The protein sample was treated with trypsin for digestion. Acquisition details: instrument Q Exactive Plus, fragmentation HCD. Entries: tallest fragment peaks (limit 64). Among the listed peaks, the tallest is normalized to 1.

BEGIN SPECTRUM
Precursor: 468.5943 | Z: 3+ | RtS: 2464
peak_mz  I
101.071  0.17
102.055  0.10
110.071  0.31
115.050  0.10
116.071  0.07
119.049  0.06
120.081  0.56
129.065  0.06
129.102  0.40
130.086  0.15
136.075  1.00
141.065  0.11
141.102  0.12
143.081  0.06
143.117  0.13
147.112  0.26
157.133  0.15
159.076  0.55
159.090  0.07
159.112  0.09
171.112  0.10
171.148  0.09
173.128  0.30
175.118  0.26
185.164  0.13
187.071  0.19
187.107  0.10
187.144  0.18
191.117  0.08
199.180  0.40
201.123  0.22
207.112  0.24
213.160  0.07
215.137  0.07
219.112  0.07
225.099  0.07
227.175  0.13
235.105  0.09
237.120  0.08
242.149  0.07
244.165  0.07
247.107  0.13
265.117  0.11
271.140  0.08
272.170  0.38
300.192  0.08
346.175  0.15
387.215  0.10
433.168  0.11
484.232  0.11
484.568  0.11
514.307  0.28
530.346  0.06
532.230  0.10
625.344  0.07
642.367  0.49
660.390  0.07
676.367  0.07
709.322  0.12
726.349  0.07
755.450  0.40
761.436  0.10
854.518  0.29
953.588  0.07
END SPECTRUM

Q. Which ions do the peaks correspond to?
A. 175.118 y1; 272.170 y2; 514.307 y3; 642.367 y4; 755.450 y5; 854.518 y6; 953.588 y7; 187.071 b2; 625.344 y4-NH3; 433.168 b4-H2O; 159.076 a2; 300.192 internal TVV; 101.071 imm. Q; 136.075 imm. Y

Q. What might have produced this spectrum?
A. {"DAYTVVIQK(gg)PR": 0.99}

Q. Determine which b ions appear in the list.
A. b2.

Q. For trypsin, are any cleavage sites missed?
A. None.

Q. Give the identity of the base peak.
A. That's imm. Y at m/z 136.075, in other words the immonium ion of tyrosine.

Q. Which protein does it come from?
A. Patellin-3 (PATL3, Q56Z59), residues 435 to 445; number of other genes with the same peptide: 2.